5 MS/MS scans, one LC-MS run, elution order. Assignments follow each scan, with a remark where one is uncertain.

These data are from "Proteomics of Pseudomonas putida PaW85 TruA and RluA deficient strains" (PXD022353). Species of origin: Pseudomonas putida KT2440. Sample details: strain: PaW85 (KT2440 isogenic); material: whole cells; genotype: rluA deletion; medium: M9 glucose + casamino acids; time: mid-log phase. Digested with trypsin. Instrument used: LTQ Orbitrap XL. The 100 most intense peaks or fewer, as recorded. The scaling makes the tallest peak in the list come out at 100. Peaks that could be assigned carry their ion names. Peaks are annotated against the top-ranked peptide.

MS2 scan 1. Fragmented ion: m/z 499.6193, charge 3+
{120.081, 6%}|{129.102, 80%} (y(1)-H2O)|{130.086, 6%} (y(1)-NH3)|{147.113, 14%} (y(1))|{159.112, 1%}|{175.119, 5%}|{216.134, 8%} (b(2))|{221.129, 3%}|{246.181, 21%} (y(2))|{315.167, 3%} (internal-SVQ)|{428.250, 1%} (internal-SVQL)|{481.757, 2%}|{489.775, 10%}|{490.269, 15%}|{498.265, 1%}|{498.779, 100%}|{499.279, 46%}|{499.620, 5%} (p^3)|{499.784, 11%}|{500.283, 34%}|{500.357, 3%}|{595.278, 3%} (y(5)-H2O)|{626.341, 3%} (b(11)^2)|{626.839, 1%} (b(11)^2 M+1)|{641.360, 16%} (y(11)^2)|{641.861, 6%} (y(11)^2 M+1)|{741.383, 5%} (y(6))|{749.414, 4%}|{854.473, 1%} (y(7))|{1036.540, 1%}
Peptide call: SKSVQLIKDHDVK
Confidence in the match: 0.90
Modified residues: none
Elemental formula: C65H113N19O21
Precursor mass error: +0.2 ppm

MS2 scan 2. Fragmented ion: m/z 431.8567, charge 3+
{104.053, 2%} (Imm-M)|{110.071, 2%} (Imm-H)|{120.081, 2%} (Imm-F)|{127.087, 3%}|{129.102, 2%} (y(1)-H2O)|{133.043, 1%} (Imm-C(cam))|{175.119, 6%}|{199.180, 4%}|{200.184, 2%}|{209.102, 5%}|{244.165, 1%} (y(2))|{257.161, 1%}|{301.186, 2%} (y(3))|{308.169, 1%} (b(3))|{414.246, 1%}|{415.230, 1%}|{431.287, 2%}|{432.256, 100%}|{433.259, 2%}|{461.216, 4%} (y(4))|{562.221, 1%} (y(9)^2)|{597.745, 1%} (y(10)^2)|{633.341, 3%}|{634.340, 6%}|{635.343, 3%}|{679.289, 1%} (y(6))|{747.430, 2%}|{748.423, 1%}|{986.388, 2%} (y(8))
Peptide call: VAHFC[Carbamidomethyl]SMC[Carbamidomethyl]GPK
Confidence in the match: 0.99
Modified residues: carbamidomethylation on C5 and carbamidomethylation on C8
Elemental formula: C54H84N16O15S3
Precursor mass error: +1.4 ppm

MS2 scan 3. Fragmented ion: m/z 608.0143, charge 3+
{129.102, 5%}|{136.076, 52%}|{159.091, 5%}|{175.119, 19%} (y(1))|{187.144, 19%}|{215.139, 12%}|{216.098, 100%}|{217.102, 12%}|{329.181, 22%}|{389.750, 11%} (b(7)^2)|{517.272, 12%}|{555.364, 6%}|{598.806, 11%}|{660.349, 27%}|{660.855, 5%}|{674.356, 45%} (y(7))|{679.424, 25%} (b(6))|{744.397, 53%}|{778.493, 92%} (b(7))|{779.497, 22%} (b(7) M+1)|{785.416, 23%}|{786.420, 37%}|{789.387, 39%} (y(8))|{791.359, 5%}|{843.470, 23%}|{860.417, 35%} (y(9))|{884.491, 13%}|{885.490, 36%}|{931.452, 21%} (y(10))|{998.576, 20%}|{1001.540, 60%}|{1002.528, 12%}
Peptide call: QLRAPLVIAADGANSAVR
Confidence in the match: 0.90
Modified residues: none
Elemental formula: C78H136N26O24
Precursor mass error: -0.6 ppm
Likely co-fragmented peptide: LTSAVNLLNDR (2+), giving b(2) 215.139, y(4) 517.272, y(6) 744.397, y(7) 843.470, y(9) 1001.540

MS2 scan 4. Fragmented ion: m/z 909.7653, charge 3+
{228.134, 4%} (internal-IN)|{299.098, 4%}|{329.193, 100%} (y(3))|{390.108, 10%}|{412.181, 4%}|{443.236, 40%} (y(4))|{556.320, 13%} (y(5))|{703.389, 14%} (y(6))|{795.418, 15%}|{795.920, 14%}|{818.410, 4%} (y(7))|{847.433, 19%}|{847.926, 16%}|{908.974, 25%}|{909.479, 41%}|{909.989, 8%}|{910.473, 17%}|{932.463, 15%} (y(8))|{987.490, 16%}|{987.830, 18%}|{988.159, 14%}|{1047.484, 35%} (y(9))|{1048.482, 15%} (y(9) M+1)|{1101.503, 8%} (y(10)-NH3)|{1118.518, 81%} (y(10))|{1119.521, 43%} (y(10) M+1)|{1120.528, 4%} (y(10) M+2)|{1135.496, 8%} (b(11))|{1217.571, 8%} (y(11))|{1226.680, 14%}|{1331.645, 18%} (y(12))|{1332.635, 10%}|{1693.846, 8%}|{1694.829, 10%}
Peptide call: TSNPNSATSQFFINVADNDFLNPGR at M+1
Confidence in the match: 0.80
Next best: TSDPNSATSQFFINVADNDFLNPGR (confidence 0.10)
More than one peptide fits the precursor and some of the fragments.

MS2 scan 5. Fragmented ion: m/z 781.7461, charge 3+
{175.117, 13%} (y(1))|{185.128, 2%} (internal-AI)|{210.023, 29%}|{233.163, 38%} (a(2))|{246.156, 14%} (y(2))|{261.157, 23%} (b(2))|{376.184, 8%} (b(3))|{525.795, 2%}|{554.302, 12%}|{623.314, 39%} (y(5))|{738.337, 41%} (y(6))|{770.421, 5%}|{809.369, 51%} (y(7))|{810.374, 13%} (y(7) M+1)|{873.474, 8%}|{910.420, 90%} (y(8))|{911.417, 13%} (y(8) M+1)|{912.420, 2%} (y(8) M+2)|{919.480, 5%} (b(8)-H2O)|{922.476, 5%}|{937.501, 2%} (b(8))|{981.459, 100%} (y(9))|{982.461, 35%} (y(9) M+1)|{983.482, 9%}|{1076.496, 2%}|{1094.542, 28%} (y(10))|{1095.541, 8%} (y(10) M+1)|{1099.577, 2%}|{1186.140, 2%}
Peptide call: FLDSFLTLLGAAIATADTFEAR
Confidence in the match: 0.85
Next best: FIDSFLTLLGAAIATADTFEAR (confidence 0.15)
Leucine and isoleucine cannot be told apart here.
Modified residues: none
Elemental formula: C108H167N25O33
Precursor mass error: +0.3 ppm